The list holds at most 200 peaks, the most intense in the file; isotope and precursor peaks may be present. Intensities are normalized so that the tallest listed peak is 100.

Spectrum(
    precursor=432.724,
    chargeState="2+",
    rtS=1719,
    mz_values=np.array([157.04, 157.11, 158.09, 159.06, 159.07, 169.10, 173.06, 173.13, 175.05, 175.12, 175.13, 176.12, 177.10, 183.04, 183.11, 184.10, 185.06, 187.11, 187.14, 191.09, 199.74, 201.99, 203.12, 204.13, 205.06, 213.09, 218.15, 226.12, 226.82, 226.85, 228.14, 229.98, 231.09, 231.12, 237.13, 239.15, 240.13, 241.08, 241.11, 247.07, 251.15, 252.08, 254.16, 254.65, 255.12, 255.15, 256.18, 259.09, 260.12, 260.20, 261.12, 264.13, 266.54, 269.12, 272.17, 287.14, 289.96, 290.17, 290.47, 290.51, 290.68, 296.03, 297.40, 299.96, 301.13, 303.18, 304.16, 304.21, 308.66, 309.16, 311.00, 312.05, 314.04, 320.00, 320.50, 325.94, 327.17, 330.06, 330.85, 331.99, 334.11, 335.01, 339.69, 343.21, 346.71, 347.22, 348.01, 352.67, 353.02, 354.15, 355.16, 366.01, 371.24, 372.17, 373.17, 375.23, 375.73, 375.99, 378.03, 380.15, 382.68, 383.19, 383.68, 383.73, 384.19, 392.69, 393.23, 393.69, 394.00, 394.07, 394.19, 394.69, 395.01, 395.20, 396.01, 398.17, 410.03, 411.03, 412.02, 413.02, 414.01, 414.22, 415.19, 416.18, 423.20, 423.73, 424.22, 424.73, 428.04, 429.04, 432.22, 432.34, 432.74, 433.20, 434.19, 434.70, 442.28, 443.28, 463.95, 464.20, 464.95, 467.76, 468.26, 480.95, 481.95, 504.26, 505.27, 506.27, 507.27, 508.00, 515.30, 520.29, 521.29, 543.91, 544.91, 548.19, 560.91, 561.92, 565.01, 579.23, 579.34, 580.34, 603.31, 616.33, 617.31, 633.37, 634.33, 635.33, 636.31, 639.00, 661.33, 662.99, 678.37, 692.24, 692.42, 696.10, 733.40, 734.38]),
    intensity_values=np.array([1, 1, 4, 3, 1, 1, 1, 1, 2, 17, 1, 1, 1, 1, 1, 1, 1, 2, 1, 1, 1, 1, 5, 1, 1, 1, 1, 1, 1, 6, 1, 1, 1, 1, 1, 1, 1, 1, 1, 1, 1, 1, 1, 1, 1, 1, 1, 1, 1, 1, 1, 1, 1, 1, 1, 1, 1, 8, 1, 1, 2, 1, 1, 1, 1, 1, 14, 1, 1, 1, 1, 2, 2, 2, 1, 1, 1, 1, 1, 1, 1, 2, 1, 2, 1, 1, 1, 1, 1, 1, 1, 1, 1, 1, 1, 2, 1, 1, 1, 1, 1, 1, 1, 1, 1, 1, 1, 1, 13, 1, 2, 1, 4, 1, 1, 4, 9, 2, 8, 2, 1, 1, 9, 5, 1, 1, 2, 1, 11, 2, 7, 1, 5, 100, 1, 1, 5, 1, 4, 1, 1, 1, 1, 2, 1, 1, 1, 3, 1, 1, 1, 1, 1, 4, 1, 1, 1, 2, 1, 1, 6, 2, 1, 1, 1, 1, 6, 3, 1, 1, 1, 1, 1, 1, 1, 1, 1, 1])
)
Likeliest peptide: MVQAYPR
Match confidence: fairly confident
Calculated mass: 863.4324 Da | Cleavages seen: 5 of 6 | Source protein: tRNA/tmRNA (uracil-C(5))-methyltransferase (trmA, Q8X723) | Protein's organism: Escherichia coli | Order not shown by the fragments: A4-Y5
Annotation: 175.12 is y1; 272.17 is y2; 506.27 is y4; 634.33 is y5; 733.40 is y6; 231.12 is b2; 157.11 is y1-H2O; 158.09 is y1-NH3; 254.16 is y2-H2O; 255.15 is y2-NH3; 617.31 is y5-NH3; 309.16 is y5-NH3++; 203.12 is a2; 635.33 is y5 13C

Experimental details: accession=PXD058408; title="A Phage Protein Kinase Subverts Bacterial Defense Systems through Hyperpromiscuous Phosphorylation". The sample analysed here came from Escherichia coli. The sample: material: cells. Proteolytic enzyme: trypsin. How were the ions fragmented? By HCD.